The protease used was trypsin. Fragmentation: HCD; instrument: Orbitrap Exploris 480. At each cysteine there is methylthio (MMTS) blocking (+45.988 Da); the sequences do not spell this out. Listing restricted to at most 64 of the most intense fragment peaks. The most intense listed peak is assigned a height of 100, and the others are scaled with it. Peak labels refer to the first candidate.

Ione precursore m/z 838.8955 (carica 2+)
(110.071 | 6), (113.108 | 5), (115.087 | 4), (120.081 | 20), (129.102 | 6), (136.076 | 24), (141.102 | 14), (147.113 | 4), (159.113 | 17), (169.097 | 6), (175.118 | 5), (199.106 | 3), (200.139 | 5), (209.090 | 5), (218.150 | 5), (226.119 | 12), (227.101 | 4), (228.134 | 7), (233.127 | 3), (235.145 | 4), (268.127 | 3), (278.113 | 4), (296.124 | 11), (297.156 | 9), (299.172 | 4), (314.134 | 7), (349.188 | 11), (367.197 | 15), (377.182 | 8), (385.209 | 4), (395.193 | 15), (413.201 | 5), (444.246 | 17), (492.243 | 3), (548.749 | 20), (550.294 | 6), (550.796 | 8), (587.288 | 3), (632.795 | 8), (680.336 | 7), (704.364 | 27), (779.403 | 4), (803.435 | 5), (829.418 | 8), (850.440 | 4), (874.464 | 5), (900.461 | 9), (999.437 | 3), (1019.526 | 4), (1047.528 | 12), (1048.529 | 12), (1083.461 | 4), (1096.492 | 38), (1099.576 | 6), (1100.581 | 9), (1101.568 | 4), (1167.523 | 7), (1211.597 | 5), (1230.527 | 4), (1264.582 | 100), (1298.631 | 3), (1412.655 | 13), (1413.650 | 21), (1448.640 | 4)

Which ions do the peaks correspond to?
175.118: y1+ +R; 680.336: y6+; 779.403: y7+ +V; 850.440: y8+ +A; 999.437: y9+ +C; 1096.492: y10+ +P; 548.749: y10++; 1167.523: y11+ +A; 1264.582: y12+ +P; 632.795: y12++; 227.101: b2+ +EP; 314.134: b3+ +S; 413.201: b4+ +V; 209.090: b2-H2O+; 296.124: b3-H2O+; 395.193: b4-H2O+; 492.243: b5-H2O+; 199.106: a2+; 385.209: a4+; 141.102: PA-CO internal; 169.097: PA internal; 377.182: SAAF internal; 120.081: imm F

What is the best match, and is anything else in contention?
EPSVPAPCAVSAAFER (99%)

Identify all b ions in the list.
b2, b3 and b4.

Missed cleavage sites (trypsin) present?
No site was missed.

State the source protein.
La ribonucleoprotein 4B (Larp4b, A0A8I6AUI4), residues 1557 to 1572.